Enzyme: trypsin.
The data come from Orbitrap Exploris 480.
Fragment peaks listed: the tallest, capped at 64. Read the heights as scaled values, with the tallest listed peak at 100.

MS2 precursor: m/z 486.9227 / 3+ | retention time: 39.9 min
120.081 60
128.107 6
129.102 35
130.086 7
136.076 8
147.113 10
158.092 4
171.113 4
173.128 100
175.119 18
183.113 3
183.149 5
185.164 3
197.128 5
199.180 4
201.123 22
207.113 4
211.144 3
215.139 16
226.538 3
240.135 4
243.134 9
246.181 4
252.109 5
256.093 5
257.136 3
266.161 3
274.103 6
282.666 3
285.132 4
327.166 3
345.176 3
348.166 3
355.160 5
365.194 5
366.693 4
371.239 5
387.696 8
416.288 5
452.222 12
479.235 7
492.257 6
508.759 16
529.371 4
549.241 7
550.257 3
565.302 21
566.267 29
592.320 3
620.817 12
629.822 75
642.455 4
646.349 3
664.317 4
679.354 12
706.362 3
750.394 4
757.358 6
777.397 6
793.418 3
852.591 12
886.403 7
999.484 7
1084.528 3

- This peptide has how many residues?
  Peptide length = 12 residues.

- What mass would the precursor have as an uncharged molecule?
  1457.746 Da, i.e. (m/z − 1.00728) × 3.

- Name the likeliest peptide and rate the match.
  TVEILENAERER [almost certain, 98%]

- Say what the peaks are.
  158.092 [y1-NH3] | 173.128 [a2] | 175.119 [y1] | 183.113 [b2-H2O] | 201.123 [b2] | 215.139 [EI-CO internal] | 243.134 [EI internal] | 387.696 [y6 2+] | 452.222 [y7 2+] | 508.759 [y8 2+] | 565.302 [y9 2+] | 620.817 [y10-H2O 2+] | 629.822 [y10 2+] | 679.354 [y11 2+] | 757.358 [y6-NH3] | 886.403 [y7-NH3]

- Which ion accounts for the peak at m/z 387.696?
  Peak at m/z 387.696, assigned y6 2+: the last 6 residues (NAERER), charge 2+.